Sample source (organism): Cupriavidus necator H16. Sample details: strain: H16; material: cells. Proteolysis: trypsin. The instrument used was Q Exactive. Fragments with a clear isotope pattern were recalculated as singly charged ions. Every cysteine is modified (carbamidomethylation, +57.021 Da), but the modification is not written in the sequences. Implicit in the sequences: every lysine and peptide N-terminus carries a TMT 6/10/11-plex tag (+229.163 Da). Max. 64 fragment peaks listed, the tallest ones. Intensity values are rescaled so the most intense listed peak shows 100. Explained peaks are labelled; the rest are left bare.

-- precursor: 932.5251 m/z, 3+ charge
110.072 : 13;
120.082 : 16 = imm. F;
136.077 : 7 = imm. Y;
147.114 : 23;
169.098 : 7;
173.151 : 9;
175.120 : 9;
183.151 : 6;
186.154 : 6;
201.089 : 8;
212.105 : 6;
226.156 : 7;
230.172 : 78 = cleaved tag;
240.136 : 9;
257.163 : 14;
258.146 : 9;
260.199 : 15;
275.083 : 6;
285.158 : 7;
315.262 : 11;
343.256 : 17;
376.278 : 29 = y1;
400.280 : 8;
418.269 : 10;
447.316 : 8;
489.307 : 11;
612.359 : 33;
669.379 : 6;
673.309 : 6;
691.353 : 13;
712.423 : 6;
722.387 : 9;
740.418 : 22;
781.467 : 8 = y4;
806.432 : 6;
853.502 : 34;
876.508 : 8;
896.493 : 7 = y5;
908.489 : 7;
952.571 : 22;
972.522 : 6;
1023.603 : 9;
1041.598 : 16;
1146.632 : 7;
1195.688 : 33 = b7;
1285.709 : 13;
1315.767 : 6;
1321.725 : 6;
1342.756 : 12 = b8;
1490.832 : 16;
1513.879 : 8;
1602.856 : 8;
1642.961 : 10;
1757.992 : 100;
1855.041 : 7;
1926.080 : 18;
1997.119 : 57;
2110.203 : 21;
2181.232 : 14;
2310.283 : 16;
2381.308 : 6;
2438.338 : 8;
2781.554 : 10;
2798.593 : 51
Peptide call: NPKPGQDFFPLTVDYIEK
Conf.: strong
Modifications: only the fixed ones; Monoisotopic mass: 2794.5514 Da; Mass error: +0.7 ppm; Explained intensity: 19%; Bond coverage: 5 of 17; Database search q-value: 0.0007; Protein match: Polyribonucleotide nucleotidyltransferase (pnp, Q0KCT4); Taxon: Cupriavidus necator; Order taken from the database: N1-D7, F9-V13, Y15-E17